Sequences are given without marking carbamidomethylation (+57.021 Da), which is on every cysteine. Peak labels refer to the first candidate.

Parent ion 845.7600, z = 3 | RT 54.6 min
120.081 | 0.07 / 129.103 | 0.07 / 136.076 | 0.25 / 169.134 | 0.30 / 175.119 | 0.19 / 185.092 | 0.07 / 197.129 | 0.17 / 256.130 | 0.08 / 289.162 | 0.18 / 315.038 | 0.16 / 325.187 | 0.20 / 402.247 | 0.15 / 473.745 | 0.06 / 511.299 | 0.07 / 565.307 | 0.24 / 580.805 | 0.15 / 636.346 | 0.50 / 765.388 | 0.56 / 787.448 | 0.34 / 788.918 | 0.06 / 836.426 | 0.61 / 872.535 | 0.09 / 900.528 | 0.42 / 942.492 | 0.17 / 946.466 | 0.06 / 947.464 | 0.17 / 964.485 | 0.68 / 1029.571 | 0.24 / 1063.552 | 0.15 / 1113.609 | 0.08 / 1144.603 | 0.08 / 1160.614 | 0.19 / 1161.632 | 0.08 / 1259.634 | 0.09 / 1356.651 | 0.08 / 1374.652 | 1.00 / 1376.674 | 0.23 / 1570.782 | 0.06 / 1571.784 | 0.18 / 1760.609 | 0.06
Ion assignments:
175.119	y1
289.162	y2
402.247	y3
565.307	y4
636.346	y5
765.388	y6
836.426	y7
964.485	y8
1063.552	y9
1160.614	y10
580.805	y10++
946.466	y8-H2O
947.464	y8-NH3
473.745	y8-H2O++
169.134	PV-CO internal
197.129	PV internal
325.187	PVQ internal
136.076	immonium Y
Match: (carb)-KIARLYLEDDDPVQAEAYINR
Probability correct: 90%
Modified residues: carbamylation on the N-terminus; Elemental formula: C111H175N31O37; Calculated mass: 2534.2765 Da; Error: -7.2 ppm; Matched intensity: 56%; Bonds covered: 10 of 20; Protein: COP9 signalosome complex subunit 4 (COPS4, Q9BT78); Neutral mass: 2534.258 Da; Residues the ladder does not order: K1-D11

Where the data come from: The sample was prepared from Homo sapiens. Note that fragmentation was by HCD.